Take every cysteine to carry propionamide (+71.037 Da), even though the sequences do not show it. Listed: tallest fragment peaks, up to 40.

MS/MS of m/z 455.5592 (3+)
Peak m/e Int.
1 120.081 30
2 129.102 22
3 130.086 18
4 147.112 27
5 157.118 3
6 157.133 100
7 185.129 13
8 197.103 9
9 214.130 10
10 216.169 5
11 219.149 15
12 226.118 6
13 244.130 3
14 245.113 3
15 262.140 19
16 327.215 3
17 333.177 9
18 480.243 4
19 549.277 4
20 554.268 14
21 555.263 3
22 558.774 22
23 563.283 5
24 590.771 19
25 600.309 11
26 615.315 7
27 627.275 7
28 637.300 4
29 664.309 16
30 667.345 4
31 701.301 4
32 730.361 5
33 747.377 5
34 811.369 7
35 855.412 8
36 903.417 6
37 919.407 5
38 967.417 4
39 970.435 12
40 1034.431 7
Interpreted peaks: y1 at 147.112, y2 at 262.140, y3 at 333.177, y4 at 480.243, y5 at 627.275, y8 at 967.417, y10++ at 590.771, b2 at 185.129, y1-H2O at 129.102, y1-NH3 at 130.086, y2-H2O at 244.130, y2-NH3 at 245.113, y5-CH4SO at 563.283, y8-CH4SO at 903.417, y10-CH4SO++ at 558.774, a2 at 157.133, internal-GR at 214.130, internal-PQ at 226.118, internal-LGR at 327.215, imm F at 120.081
Possible identities:
1. ALGRPQDM[Oxidation]FADK (0.75)
Precursor neutral mass: 1363.656 Da

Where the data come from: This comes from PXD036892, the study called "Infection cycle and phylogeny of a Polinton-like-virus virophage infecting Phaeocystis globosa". The study isolates and characterises a virophage (PgVV-14T) that co-infects the alga Phaeocystis globosa together with the giant virus PgV-14T. Proteomics was done on purified viral particles, a virophage-only lysate, and infected versus control cells at early, middle and late infection (4, 6 and 8 h). The protease here was trypsin. Dissociation method: HCD.